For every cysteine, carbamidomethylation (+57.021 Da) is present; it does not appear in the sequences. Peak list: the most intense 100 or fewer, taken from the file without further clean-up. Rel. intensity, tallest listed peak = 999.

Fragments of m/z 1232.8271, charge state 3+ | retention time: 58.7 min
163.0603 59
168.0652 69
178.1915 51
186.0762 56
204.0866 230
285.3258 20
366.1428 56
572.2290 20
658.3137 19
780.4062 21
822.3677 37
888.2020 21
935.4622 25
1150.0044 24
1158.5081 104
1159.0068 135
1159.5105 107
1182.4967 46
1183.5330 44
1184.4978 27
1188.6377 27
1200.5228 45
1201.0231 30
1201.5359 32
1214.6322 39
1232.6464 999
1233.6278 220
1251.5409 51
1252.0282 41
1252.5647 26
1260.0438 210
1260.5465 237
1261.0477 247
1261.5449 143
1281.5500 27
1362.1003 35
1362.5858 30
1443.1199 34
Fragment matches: no assignments
Match: none found
Observed mass: 3695.459 Da

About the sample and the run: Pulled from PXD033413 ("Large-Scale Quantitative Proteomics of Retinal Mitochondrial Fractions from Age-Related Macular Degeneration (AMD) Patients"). This one is from Homo sapiens. Digestion protease: trypsin. The instrument was Orbitrap Fusion Lumos.